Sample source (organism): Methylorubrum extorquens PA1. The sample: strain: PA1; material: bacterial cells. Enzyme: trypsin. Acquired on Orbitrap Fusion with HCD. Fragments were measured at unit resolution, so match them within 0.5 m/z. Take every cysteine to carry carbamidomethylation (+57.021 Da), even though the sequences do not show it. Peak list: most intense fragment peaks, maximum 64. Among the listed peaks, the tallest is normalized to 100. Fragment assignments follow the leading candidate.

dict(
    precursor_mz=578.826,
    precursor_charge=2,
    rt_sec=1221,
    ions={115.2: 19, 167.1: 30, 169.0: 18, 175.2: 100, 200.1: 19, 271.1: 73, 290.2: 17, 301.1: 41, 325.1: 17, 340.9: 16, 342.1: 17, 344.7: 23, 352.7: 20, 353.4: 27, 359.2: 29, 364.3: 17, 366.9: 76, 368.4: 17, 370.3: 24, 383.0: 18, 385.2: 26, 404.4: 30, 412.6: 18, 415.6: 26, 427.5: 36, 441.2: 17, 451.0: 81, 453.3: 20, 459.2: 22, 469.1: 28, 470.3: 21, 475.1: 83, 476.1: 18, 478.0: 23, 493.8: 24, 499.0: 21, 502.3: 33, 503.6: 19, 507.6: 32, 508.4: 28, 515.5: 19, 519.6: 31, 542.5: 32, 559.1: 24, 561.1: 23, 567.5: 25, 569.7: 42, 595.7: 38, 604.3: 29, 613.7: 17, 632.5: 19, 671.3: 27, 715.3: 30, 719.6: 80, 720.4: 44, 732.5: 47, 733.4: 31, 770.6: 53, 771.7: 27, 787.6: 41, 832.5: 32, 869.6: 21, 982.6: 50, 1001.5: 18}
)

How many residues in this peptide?
Length: 11 residues.

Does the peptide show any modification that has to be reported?
None to report.

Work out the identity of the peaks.
175.2 y1 +R | 559.1 y4 +EVR | 344.7 y5++ +E | 787.6 y6 +V | 200.1 b3 +AAG | 271.1 b4 +A | 370.3 b5 +V | 982.6 b10 | 671.3 y5-NH3 | 869.6 y7-NH3 | 115.2 a2 | 569.7 precursor-H2O++

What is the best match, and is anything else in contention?
* AAGAVVEEVRR | 99%

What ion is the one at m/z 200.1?
m/z 200.1 is due to b3, that is, the first 3 residues (AAG), charge 1+.

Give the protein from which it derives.
K(+)-insensitive pyrophosphate-energized proton pump (hppA, A0AAX3WB04), residues 550 to 560.